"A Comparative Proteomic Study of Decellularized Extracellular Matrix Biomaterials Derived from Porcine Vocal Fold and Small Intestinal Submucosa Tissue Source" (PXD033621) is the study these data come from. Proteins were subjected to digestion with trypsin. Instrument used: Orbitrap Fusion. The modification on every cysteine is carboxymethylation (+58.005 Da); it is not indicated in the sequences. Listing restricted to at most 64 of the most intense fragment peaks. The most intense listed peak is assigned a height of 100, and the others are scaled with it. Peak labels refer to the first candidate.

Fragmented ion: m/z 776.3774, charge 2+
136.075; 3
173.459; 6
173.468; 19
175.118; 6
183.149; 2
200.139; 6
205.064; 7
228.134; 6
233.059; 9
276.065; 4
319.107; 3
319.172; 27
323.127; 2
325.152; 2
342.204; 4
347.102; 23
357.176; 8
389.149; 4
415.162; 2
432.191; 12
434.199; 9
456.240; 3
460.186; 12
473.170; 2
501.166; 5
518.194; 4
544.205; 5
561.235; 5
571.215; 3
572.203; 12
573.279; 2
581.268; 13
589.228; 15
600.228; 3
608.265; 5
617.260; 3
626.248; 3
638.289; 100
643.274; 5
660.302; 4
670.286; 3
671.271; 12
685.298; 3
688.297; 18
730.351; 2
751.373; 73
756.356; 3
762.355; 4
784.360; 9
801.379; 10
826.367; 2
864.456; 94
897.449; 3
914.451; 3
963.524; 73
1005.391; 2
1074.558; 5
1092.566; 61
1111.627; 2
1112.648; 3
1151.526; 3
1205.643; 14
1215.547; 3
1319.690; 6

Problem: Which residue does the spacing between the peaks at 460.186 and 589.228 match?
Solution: With a residue mass of 129.043, glutamate (E) matches the gap of 129.042.

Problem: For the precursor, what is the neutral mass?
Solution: Taking the proton mass 1.00728 off the m/z and then multiplying by 2 gives 1550.740 Da.

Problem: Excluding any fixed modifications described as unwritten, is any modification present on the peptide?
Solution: No.

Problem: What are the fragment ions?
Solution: 175.12 (y1) | 200.14 (int NL-CO) | 205.06 (a2) | 228.13 (int NL) | 233.06 (b2) | 276.07 (int CN) | 319.11 (a3) | 319.17 (y3) | 342.20 (int LEV) | 347.10 (b3) | 357.18 (int NLE) | 389.15 (int CNL) | 432.19 (a4) | 434.20 (y4) | 460.19 (b4) | 518.19 (int CNLE) | 561.24 (a5) | 571.22 (b5-H2O) | 572.20 (b5-NH3) | 581.27 (y5) | 589.23 (b5) | 638.29 (y6) | 660.30 (a6) | 670.29 (b6-H2O) | 671.27 (b6-NH3) | 688.30 (b6) | 751.37 (y7) | 784.36 (b7-NH3) | 801.38 (b7) | 864.46 (y8) | 963.52 (y9) | 1074.56 (y10-H2O) | 1092.57 (y10) | 1205.64 (y11) | 1319.69 (y12)

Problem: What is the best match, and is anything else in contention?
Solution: ACNLEVILGFDGSR (prob. 99%)

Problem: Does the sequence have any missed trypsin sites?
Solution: Zero.

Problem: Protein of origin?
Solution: Collagen alpha-3(VI) chain (COL6A3, A0A8D0XST9), residues 1833 to 1846; number of other genes with the same peptide: 96.